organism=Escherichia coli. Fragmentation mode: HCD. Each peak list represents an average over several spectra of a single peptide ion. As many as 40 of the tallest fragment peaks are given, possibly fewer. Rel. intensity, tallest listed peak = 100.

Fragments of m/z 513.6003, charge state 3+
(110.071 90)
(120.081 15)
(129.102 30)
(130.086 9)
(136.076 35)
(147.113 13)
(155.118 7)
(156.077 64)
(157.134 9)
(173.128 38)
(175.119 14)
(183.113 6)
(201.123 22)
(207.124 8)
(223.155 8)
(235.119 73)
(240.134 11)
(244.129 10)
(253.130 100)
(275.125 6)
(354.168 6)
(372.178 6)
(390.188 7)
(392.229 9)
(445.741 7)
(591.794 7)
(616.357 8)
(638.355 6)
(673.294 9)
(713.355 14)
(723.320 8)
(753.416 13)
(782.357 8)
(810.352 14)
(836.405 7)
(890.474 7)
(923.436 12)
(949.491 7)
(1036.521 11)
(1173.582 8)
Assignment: LSGVYEHHILHPH
Probability: 0.99
Lower-ranked matches: none
Mods: none
Monoisotopic mass: 1537.7790 Da
Explained intensity: 74%
Species: Escherichia coli
Residues the ladder does not order: G3-V4, Y5-E6
Annotated peaks: imm(H) at 110.071, imm(Y) at 136.076, y1 at 156.077, a2 at 173.128, b2-H2O at 183.113, b2 at 201.123, y2-H2O at 235.119, b3-H2O at 240.134, internal SGV at 244.129, y2 at 253.130, internal HH at 275.125, y3-H2O at 372.178, y3 at 390.188, y7^2+ at 445.741, y9^2+ at 591.794, y5 at 616.357, y12^2+ at 713.355, y6 at 753.416, y7 at 890.474, b8 at 923.436, b9 at 1036.521